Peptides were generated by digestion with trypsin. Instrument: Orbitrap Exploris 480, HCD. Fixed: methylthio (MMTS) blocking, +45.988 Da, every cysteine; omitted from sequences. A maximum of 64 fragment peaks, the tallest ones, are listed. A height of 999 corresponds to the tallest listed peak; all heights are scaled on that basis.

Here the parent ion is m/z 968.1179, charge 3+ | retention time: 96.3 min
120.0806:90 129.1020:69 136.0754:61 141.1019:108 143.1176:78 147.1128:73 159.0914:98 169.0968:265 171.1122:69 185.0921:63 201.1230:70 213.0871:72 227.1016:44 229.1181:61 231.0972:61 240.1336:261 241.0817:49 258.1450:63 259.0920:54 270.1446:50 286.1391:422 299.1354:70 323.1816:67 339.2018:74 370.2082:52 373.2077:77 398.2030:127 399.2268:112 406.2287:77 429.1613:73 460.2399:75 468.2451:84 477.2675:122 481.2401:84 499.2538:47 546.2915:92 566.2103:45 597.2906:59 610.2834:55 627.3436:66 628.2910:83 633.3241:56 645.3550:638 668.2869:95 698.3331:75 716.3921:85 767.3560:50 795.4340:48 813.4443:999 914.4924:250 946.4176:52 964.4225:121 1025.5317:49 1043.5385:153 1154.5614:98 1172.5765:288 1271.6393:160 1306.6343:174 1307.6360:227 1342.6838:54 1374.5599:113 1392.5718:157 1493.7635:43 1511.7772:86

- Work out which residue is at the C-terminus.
  That is lysine (K).

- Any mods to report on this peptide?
  No reportable modification.

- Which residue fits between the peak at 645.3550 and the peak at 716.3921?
  Measured gap 71.0371 versus residue mass 71.0371: a match to alanine (A).

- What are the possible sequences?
  DGILFSDDTPDSEPAAVEETPAPAAGTTK, 99%

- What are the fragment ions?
  F immonium 120.0806
y1-H2O 129.1020
int PA-CO 141.1019
int GI-CO 143.1176
y1 147.1128
int PA 169.0968
int GI 171.1122
int PD-CO 185.0921
int VE-CO 201.1230
int PD 213.0871
int EP 227.1016
int VE 229.1181
int ET 231.0972
int PAA 240.1336
int EE-H2O 241.0817
a3 258.1450
int EE 259.0920
int TPA 270.1446
b3 286.1391
y7++ 323.1816
int PAAV 339.2018
int PAAGT 398.2030
b4 399.2268
y4 406.2287
int DDTP 429.1613
y5-NH3 460.2399
int PAAVE 468.2451
y5 477.2675
int PAAGTT 499.2538
b5 546.2915
int PAAVEE 597.2906
y7-H2O 627.3436
b6 633.3241
y7 645.3550
y8 716.3921
y9-H2O 795.4340
y9 813.4443
y10 914.4924
b9-H2O 946.4176
b9 964.4225
y11-H2O 1025.5317
y11 1043.5385
y12-H2O 1154.5614
y12 1172.5765
y13 1271.6393
y14 1342.6838
b13-H2O 1374.5599
b13 1392.5718

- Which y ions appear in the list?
  y1, y4, y5, y7, y8, y9, y10, y11, y12, y13 and y14.